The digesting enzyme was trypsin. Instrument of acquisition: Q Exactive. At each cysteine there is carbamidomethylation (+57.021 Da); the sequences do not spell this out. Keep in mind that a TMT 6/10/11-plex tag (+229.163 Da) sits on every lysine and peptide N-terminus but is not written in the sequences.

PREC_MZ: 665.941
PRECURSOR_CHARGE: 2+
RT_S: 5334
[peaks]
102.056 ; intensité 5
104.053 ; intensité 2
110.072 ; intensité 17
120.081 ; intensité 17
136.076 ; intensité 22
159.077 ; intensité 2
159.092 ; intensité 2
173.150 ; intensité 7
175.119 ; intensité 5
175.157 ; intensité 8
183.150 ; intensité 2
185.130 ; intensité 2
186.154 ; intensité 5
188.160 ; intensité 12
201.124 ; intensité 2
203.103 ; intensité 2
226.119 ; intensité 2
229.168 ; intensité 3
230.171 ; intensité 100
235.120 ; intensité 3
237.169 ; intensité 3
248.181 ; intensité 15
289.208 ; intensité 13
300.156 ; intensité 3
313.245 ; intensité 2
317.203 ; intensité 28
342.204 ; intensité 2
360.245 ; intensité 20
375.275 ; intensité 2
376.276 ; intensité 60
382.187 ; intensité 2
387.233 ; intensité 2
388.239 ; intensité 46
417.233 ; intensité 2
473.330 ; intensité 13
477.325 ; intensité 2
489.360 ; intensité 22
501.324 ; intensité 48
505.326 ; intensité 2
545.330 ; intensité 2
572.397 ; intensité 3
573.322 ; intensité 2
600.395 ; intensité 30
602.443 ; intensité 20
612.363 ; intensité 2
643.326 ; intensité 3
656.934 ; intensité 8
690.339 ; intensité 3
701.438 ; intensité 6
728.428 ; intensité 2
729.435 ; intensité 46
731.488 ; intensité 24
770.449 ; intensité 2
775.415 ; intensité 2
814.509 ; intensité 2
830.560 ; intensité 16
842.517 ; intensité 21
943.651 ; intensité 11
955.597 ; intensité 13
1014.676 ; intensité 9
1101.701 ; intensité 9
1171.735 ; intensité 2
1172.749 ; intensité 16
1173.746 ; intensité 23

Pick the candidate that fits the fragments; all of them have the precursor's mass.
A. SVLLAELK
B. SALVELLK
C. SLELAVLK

Answer B: SALVELLK. The b and y ion matches total 6 for A, 13 for B and 6 for C.

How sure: 0.99
Marked peaks: whole tag 230.17 | y1 376.28 | b3 501.32 | b5 729.44 | b2 388.24 | b4 600.40 | b1 317.20 | y4 731.49 | y2 489.36 | b6 842.52 | y3 602.44 | a2 360.25 | y5 830.56 | a3 473.33 | b7 955.60 | a1 289.21 | y7 1014.68 | prec-H2O 2+ 656.93 | a5 701.44 | Imm-E 102.06 | a4 572.40 | int(AL) 185.13 | int(LVE) 342.20